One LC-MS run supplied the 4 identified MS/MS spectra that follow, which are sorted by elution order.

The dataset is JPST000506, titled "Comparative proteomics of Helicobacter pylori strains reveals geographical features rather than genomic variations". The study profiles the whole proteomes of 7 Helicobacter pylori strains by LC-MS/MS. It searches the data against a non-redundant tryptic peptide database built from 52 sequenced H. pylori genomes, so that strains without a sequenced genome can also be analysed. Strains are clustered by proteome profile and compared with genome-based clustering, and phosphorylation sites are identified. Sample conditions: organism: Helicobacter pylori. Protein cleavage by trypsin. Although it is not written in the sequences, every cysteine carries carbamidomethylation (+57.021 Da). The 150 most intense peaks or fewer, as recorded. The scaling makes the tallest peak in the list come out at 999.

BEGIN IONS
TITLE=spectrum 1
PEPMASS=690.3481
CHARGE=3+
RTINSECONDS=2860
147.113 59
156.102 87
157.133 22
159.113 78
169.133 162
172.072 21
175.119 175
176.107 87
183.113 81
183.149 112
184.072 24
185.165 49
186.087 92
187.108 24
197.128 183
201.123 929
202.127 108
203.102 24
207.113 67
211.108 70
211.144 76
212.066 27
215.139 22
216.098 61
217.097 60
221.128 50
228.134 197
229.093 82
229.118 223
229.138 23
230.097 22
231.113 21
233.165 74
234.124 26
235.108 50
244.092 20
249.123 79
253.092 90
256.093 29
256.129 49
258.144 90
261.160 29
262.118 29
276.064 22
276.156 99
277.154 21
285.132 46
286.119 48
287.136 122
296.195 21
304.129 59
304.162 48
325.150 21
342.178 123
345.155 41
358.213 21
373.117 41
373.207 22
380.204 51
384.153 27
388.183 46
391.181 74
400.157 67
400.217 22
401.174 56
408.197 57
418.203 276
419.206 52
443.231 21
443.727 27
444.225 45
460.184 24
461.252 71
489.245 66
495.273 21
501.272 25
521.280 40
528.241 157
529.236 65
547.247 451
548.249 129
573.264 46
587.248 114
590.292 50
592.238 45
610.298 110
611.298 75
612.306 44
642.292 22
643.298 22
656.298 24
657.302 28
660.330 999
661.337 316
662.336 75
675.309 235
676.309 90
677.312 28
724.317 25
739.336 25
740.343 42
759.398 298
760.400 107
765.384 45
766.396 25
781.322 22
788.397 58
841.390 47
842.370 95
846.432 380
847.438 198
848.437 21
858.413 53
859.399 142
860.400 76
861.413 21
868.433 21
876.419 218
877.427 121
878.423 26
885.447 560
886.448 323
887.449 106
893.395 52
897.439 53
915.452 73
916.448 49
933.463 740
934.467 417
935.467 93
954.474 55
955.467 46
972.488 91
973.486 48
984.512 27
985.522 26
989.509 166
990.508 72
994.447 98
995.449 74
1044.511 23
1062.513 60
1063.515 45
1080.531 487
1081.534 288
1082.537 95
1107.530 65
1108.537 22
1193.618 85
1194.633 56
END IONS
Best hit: LNNFTTGQIFSSVIENER, almost certain, 99%
Theoretical neutral mass: 2068.0225 Da | Protein: CTP synthase (pyrG, O25116)
Fragment annotation:
y1	175.119
y2	304.162
y3	418.203
y4	547.247
y5	660.330
y6	759.398
y6^2	380.204
y7	846.432
y8	933.463
y9	1080.531
y10	1193.618
b2	228.134
b3	342.178
b4	489.245
b5	590.292
b8	876.419
b9	989.509
y2-NH3	287.136
y3-NH3	401.174
y4-H2O	529.236
y8-H2O	915.452
y9-H2O	1062.513
b2-NH3	211.108
b3-NH3	325.150
b5-NH3	573.264
b8-H2O	858.413
b8-NH3	859.399
a4	461.252
internal-SV-CO	159.113
internal-GQ	186.087
internal-SV	187.108
internal-TT	203.102
internal-FS-CO	207.113
internal-EN-CO	216.098
internal-FS-H2O	217.097
internal-FT-CO	221.128
internal-NN	229.093
internal-FT-H2O	231.113
internal-IF-CO	233.165
internal-NF-CO	234.124
internal-FS	235.108
internal-EN	244.092
internal-FT	249.123
internal-IF	261.160
internal-NF	262.118
internal-TTGQ	388.183
internal-TGQI	400.217
b2 isotope	229.138
internal-NN isotope	230.097
y3 isotope	419.206
y4 isotope	548.249
y5 isotope	661.337
y5 2nd isotope	662.336
y6 isotope	760.400
y7 isotope	847.438
y7 2nd isotope	848.437
b8-NH3 isotope	860.400
b8 isotope	877.427
b8 2nd isotope	878.423
y8-H2O isotope	916.448
y8 isotope	934.467
y8 2nd isotope	935.467
b9 isotope	990.508
y9-H2O isotope	1063.515
y9 isotope	1081.534
y9 2nd isotope	1082.537

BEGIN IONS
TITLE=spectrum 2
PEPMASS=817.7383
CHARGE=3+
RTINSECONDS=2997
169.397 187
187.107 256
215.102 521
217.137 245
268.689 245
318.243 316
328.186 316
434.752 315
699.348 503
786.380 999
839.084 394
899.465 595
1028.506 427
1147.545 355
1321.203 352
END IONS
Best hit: HTIGFYLEGEYIELSHTATNR, highly likely, 90%
Theoretical neutral mass: 2450.1866 Da | Protein: 4-hydroxy-tetrahydrodipicolinate reductase (dapB, P94844)
Fragment annotation:
y6	699.348
y7	786.380
y8	899.465
y9	1028.506
b10	1147.545

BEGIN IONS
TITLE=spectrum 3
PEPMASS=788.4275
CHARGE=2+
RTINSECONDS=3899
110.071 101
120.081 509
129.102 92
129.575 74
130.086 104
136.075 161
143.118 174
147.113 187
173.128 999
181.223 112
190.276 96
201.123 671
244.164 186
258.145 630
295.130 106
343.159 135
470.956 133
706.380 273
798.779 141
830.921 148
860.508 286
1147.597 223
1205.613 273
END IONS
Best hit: SLGLDTESLTDAILK, highly likely, 90%
Theoretical neutral mass: 1574.8403 Da | Protein: 1-deoxy-D-xylulose-5-phosphate synthase (dxs, O25121)
Fragment annotation:
y1	147.113
y8	860.508
b2	201.123
b3	258.145
y1-H2O	129.102
y1-NH3	130.086
a2	173.128

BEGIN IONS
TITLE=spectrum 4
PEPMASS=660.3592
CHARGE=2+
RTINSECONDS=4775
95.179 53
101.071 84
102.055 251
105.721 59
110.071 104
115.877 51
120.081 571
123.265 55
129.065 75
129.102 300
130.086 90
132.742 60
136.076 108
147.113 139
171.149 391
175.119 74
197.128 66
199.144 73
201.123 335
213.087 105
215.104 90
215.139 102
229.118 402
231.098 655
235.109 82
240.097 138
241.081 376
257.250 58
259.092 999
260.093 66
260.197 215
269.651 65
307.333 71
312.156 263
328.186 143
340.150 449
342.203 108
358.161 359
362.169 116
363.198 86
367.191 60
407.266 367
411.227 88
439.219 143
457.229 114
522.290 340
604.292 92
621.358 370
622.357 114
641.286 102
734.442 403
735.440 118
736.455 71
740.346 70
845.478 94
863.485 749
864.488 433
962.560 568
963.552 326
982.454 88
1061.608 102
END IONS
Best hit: EEVVEIVDFLK, almost certain, 99%
Theoretical neutral mass: 1318.7020 Da | Protein: ATP-dependent zinc metalloprotease FtsH (ftsH, P71408)
Fragment annotation:
y1	147.113
y2	260.197
y3	407.266
y4	522.290
y5	621.358
y6	734.442
y7	863.485
y8	962.560
b2	259.092
b3	358.161
b4	457.229
y1-H2O	129.102
y1-NH3	130.086
y7-H2O	845.478
b2-H2O	241.081
b3-H2O	340.150
b4-H2O	439.219
a1	102.055
a2	231.098
internal-VV-CO	171.149
internal-VV	199.144
internal-EV-CO	201.123
internal-VD	215.104
internal-EV	229.118
internal-EVV	328.186
internal-VEI	342.203
internal-VDF	362.169
Imm-F	120.081
b2 isotope	260.093
y5 isotope	622.357
y6 isotope	735.440
y7 isotope	864.488